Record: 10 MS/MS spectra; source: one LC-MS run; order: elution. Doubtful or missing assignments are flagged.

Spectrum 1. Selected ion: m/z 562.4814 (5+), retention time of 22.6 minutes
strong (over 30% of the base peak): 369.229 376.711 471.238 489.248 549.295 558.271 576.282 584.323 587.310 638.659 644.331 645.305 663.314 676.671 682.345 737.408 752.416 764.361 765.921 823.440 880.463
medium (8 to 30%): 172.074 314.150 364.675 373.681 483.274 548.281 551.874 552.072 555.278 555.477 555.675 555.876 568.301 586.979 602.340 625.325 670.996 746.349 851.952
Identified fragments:
172.074 int(NG)
369.229 y3
373.681 b8-H2O(2+)
376.711 y7(2+)
471.238 b5-H2O
483.274 y4
489.248 b5
549.295 y16(3+)
558.271 b6-H2O
568.301 y17(3+)
576.282 b6
584.323 y5
587.310 y18(3+)
602.340 y11(2+)
625.325 y19(3+)
644.331 y20(3+)
645.305 b7-H2O
663.314 b7
682.345 y21(3+)
737.408 y14(2+)
746.349 b8-H2O
752.416 y7
764.361 b8
765.921 y15(2+)
823.440 y16(2+)
851.952 y17(2+)
880.463 y18(2+)
Proposed sequence: RASSSSSTNGNGGN[Deamidated]GGGRPPKEPATNPPR
Confidence: fairly high, 90%
Other candidates: none

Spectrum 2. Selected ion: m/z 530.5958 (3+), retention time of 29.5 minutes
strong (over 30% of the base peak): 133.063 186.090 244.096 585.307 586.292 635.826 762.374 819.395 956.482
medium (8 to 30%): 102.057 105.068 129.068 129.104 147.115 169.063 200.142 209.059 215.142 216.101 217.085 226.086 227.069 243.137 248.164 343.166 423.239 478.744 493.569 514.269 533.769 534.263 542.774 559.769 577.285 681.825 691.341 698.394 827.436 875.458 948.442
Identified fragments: none
Proposed sequence: unassigned

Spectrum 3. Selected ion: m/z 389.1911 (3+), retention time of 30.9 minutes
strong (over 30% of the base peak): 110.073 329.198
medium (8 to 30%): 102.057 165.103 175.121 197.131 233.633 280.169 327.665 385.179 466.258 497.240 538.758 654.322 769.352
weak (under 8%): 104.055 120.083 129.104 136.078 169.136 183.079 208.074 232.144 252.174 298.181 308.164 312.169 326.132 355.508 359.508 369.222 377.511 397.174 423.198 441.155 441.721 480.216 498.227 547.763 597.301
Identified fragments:
104.055 imm M
110.073 imm H
165.103 y3(2+)
175.121 y1
183.079 b2
232.144 y2
233.633 y4(2+)
312.169 y3-NH3
326.132 int(GMH)
327.665 y6(2+)
329.198 y3
385.179 y7(2+)
441.721 y8(2+)
466.258 y4
538.758 y10-H2O(2+)
547.763 y10(2+)
597.301 y5
654.322 y6
769.352 y7
Proposed sequence: AE[Dehydrated]TLDGMHPGR
Confidence: medium, 65%
Other candidates: AET[Dehydrated]LDGMHPGR, very low, 20%

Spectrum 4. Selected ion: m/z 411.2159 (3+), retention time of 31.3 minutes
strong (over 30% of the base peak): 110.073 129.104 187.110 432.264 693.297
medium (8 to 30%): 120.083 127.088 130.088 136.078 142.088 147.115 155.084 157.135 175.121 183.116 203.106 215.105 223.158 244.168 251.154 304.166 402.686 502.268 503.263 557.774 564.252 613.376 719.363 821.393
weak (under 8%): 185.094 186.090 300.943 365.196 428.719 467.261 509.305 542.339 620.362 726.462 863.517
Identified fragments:
110.073 imm H
120.083 imm F
130.088 y1-NH3
147.115 y1
428.719 y8(2+)
719.363 y7
Proposed sequence: VQFHTVDAADK picked at isotope +1
Confidence: medium, 70%
Other candidates: something unlisted, very low, 30%

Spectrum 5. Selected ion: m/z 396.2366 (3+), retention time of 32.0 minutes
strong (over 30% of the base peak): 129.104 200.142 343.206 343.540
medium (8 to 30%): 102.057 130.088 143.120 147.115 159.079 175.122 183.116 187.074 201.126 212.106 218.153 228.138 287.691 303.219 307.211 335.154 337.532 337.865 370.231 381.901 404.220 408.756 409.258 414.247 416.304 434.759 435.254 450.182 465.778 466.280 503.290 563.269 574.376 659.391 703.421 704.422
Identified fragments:
130.088 y1-NH3
147.115 y1
201.126 y2-NH3
218.153 y2
404.220 y4
503.290 y5
Proposed sequence: [Carbamyl]-GLKDKVVGEAK
Confidence: very low, 35%
Other candidates: something unlisted, medium, 65%

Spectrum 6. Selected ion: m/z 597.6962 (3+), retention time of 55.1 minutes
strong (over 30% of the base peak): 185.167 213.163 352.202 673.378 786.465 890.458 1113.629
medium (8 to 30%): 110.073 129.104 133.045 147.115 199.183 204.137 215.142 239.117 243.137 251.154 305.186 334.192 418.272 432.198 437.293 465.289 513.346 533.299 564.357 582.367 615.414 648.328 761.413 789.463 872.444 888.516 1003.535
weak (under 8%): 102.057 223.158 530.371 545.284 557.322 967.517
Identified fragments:
102.057 imm E
110.073 imm H
129.104 y1-H2O
147.115 y1
185.167 a2
213.163 b2
334.192 int(LTH-H2O)
352.202 int(LTH)
465.289 int(LTHL)
557.322 y10(2+)
564.357 b5
615.414 y5
789.463 y14(2+)
888.516 y8
1113.629 y10
Proposed sequence: LVLTHLPQTGDLELLK picked at isotope +1
Confidence: fairly high, 90%
Other candidates: none

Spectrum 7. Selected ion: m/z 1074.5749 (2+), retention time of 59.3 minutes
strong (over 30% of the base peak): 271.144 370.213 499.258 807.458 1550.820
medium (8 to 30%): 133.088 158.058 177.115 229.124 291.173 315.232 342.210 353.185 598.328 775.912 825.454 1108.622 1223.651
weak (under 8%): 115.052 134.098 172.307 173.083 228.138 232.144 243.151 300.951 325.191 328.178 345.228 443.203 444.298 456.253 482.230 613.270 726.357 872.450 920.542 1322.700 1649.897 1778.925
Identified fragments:
158.058 b1
232.144 y2
243.151 a2
271.144 b2
345.228 y3
353.185 b3-NH3
370.213 b3
443.203 int(PMVD)
444.298 y4
482.230 b4-NH3
499.258 b4
598.328 b5
775.912 y14(2+)
807.458 y7
825.454 y15(2+)
920.542 y8
1108.622 y10
1223.651 y11
1550.820 y14
1649.897 y15
1778.925 y16
Proposed sequence: [Carbamyl]-NLVEVPMVDSTIPHEVIGR
Confidence: fairly high, 90%
Other candidates: none

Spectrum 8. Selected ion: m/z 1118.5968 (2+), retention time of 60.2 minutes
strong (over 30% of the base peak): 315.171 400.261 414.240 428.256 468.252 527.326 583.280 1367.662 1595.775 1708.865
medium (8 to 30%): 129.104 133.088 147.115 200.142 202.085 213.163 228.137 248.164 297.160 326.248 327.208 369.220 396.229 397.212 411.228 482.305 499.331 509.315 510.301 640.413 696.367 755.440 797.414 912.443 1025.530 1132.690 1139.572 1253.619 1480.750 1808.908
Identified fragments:
129.104 y1-H2O
147.115 y1
200.142 int(NL-CO)
202.085 int(SN)
213.163 int(LV)
228.137 int(NL)
248.164 y2
297.160 b3-H2O
315.171 b3
326.248 int(LVL)
327.208 int(NLV)
400.261 a4
411.228 y3
414.240 int(SNLV)
428.256 b4
468.252 y4
499.331 a5
509.315 b5-H2O
510.301 b5-NH3
527.326 b5
583.280 y5
640.413 b6
696.367 y6
755.440 b7
797.414 y7
912.443 y8
1025.530 y9
1139.572 y10
1253.619 y11
1367.662 y12
1480.750 y13
1595.775 y14
1708.865 y15
Proposed sequence: ISNLVLDLNNNLDTIDGYTK picked at isotope +1
Confidence: high, 99%
Other candidates: none

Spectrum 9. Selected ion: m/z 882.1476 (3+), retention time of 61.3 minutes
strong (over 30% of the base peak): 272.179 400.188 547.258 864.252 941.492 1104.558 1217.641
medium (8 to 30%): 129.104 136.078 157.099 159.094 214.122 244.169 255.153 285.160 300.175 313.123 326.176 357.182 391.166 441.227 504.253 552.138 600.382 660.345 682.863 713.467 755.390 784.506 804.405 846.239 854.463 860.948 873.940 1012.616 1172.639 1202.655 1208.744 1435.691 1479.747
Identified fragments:
129.104 y1-H2O
136.078 imm Y
159.094 imm W
244.169 y2
272.179 a2
300.175 b2
326.176 int(PVE)
600.382 y6
713.467 y7
784.506 y8
1012.616 y10
1172.639 y21(2+)
1208.744 y12
1435.691 b11
Proposed sequence: WLYDEEQTKELPVEVAIVSGLPK picked at isotope +1
Confidence: fairly high, 90%
Other candidates: none

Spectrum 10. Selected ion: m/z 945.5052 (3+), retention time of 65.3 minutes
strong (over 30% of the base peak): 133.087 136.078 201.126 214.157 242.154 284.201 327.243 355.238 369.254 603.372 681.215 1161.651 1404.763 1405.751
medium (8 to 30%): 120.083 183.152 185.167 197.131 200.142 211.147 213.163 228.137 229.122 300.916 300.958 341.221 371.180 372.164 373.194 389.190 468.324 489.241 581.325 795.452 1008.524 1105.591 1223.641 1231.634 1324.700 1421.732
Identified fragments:
136.078 imm Y
214.157 a2
242.154 b2
355.238 int(LAGI)
371.180 b3-H2O
372.164 b3-NH3
373.194 int(MLAG)
389.190 b3
489.241 int(PIYD)
581.325 y11(2+)
1161.651 y11
1324.700 y12
Proposed sequence: QLM[Oxidation]PIYDKPMIYYPMSTLMLAGIK picked at isotope +1
Confidence: very low, 35%
Other candidates: something unlisted, medium, 65%

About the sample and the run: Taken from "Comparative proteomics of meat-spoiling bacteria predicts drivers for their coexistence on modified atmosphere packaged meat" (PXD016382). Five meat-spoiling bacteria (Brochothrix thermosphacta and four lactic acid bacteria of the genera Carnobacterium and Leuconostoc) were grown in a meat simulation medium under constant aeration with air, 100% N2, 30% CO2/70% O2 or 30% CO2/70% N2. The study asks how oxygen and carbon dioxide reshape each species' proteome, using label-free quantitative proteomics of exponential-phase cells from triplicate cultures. Conditions of this sample: material: bacterial cells; medium: meat simulation medium; time: exponential growth phase. Proteins were proteolysed with trypsin. Mass spectrometer: Q Exactive HF-X. Fragmentation method: HCD.